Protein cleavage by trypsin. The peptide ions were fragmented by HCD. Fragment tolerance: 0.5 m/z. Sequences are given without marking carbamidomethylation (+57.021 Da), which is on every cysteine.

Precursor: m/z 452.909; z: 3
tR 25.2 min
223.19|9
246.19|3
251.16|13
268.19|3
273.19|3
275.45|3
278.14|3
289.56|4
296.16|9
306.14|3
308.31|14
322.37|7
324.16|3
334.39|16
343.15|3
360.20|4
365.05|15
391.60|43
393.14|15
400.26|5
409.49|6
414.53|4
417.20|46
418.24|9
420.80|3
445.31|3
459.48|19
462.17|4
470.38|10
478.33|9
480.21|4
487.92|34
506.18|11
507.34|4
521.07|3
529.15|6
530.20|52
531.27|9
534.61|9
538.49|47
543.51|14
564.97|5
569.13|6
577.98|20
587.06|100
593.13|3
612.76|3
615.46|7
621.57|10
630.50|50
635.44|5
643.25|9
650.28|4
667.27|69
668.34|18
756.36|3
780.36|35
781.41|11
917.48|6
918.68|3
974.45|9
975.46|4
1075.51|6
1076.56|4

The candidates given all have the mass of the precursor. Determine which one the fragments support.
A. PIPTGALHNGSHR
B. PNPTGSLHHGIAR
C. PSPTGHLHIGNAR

Candidate C, PSPTGHLHIGNAR. Series b and y, matched ions: 5 for A, 4 for B and 18 for C.

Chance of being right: 99%
What each peak is:
mz,ion
223.19,y(6)+++
246.19,y(2)
334.39,y(6)++
343.15,y(3)-NH3
360.20,y(3)
365.05,b(4)-H2O
391.60,y(11)+++
417.20,y(4)
418.24,y(4) isotope
459.48,y(8)++
487.92,y(9)++
530.20,y(5)
531.27,y(5) isotope
538.49,y(10)++
577.98,y(11)-H2O++
587.06,y(11)++
630.50,y(12)++
667.27,y(6)
668.34,y(6) isotope
780.36,y(7)
781.41,y(7) isotope
917.48,y(8)
918.68,y(8) isotope
974.45,y(9)
975.46,y(9) isotope
1075.51,y(10)
1076.56,y(10) isotope